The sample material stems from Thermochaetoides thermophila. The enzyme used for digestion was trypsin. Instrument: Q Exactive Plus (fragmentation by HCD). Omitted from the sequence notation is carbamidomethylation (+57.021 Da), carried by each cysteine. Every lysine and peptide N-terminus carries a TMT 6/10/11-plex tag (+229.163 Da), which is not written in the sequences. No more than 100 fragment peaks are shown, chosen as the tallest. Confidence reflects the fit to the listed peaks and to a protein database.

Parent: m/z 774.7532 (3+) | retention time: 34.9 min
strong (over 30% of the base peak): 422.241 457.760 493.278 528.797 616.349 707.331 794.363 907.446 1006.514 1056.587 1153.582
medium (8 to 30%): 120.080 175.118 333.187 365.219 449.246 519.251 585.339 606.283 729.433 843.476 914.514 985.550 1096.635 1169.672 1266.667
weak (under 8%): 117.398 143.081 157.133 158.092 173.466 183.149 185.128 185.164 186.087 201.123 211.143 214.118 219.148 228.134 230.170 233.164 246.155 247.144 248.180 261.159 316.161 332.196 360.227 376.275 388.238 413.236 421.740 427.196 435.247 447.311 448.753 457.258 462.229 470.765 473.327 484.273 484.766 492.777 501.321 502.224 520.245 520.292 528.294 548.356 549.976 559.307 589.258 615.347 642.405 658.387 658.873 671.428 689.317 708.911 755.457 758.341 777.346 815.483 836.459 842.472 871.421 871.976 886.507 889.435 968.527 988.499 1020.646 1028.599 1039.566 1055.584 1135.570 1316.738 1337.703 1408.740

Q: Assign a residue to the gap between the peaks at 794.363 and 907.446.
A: Observed 113.083, residue mass 113.084, matched to leucine or isoleucine (L/I).

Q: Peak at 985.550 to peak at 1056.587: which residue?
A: The match is alanine (A): gap 71.037, residue mass 71.037.

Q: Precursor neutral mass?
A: A neutral mass of 2321.238 Da follows from (m/z − 1.00728) × 3.

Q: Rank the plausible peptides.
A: ASLDLNAAAIFVLSTSGESAR [99%]

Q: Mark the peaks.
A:
  175.12 y1
  246.16 y2
  333.19 y3
  462.23 y4
  519.25 y5
  606.28 y6
  707.33 y7
  794.36 y8
  907.45 y9
  1006.51 y10
  1153.58 y11
  1266.67 y12
  1337.70 y13
  1408.74 y14
  388.24 b2
  501.32 b3
  616.35 b4
  729.43 b5
  843.48 b6
  914.51 b7
  985.55 b8
  1056.59 b9
  1169.67 b10
  1316.74 b11
  158.09 y1-NH3
  316.16 y3-NH3
  502.22 y5-NH3
  589.26 y6-NH3
  689.32 y7-H2O
  889.44 y9-H2O
  988.50 y10-H2O
  1135.57 y11-H2O
  968.53 b8-NH3
  1039.57 b9-NH3
  473.33 a3
  815.48 a6
  143.08 int. AA
  157.13 int. AI-CO
  185.13 int. AI
  186.09 int. NA
  201.12 int. SL
  214.12 int. AAA
  219.15 int. FV-CO
  228.13 int. LN
  233.16 int. IF-CO
  247.14 int. FV
  261.16 int. IF
  332.20 int. AIF
  360.23 int. IFV
  120.08 F immonium
  230.17 tag ion
Probable co-eluting peptide: ILSQPPYSLPIIDADLLAR (3+, m/z 775.45): y6 658.39, b4 671.43, b7 1028.60, y10 1096.64